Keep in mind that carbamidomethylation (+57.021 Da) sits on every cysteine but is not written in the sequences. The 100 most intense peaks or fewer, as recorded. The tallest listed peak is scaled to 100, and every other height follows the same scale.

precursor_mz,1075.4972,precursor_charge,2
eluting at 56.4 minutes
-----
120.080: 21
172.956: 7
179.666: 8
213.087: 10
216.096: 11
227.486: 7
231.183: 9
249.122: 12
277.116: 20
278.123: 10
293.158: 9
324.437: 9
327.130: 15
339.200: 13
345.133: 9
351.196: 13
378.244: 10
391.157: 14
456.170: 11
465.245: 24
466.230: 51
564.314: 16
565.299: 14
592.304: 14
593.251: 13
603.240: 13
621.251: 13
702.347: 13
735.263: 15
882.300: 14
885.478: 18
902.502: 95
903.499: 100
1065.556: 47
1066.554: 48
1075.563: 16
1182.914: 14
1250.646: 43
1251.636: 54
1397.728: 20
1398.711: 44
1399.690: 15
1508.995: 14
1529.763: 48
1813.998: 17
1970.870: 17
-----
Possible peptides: {"FENTEMFGQYPLQVN(deam)GFK": "high", "FENTEMFGQYPLQ(deam)VNGFK": "very low"}
The site of the modification is ambiguous.
PTMs: deamidation on N15; Formula: C99H140N22O30S; Mass error: -1.3 ppm; Matched intensity: 49%; Protein's organism: Homo sapiens; Measured neutral mass: 2148.980 Da
Fragment matches (top candidate): y8 = 903.499, y11 = 1251.636, y4 = 466.230, y13 = 1529.763, y9 = 1066.554, y12 = 1398.711, immonium F = 120.080, b2 = 277.116, b6-NH3 = 735.263, b3 = 391.157, y5 = 565.299, int(PLQ) = 339.200, b5 = 621.251, y3 = 351.196, b5-H2O = 603.240, a2 = 249.122, int(NT) = 216.096

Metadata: The sample material stems from Homo sapiens. Proteolysis was carried out with trypsin. Fragmentation by HCD.